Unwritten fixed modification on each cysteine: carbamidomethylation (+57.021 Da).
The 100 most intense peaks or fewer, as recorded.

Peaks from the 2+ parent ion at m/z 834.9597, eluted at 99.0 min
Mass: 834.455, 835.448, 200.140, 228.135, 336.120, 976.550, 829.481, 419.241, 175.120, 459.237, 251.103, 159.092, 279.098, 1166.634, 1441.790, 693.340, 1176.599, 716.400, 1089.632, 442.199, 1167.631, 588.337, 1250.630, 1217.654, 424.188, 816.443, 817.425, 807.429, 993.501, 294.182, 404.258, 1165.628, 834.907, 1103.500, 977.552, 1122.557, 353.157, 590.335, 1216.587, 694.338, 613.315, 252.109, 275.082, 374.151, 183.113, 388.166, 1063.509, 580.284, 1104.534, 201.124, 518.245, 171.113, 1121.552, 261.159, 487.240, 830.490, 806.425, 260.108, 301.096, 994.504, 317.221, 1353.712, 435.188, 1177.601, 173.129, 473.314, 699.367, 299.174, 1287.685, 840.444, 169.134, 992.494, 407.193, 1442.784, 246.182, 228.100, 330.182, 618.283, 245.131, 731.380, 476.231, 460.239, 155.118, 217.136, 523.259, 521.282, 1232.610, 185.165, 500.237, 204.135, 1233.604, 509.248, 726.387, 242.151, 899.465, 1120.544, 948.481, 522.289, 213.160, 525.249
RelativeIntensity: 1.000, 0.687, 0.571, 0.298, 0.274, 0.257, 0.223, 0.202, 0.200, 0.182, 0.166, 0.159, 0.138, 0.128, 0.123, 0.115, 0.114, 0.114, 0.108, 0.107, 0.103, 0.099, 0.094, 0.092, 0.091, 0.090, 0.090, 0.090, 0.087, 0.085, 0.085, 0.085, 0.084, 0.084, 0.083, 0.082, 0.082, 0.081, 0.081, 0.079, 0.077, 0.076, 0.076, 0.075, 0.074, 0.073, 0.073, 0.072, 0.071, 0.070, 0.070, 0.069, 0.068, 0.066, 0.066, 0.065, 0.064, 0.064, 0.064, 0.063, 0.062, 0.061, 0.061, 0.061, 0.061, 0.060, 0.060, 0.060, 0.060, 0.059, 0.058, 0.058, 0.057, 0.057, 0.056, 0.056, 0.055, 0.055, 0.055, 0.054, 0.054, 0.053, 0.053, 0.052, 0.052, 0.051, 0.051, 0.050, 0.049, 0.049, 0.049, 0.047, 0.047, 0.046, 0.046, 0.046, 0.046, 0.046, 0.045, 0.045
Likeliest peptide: NIAH[Oxidation]GALFLQDNLVK (prob. 90%)
Elemental formula: C75H121N21O22
Theoretical neutral mass: 1667.8995 Da
Intensity explained: 25%
Ion assignments: 246.182 y2; 473.314 y4; 588.337 y5; 716.400 y6; 829.481 y7; 976.550 y8; 1089.632 y9; 1441.790 y13; 228.135 b2; 299.174 b3; 509.248 b5; 580.284 b6; 840.444 b8; 699.367 y6-NH3; 1353.712 y12-NH3; 200.140 a2; 242.151 internal GAL; 353.157 internal AH[Oxidation]GA; 830.490 y7 M+1; 977.552 y8 M+1; 1442.784 y13 M+1

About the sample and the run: Taxon: Bombyx mori. Recorded for this sample: material: whole animal; time: pupa, day 3 post-pupation; stage: pupa. Digestion protease: trypsin. Acquired on Orbitrap Exploris 480 with HCD.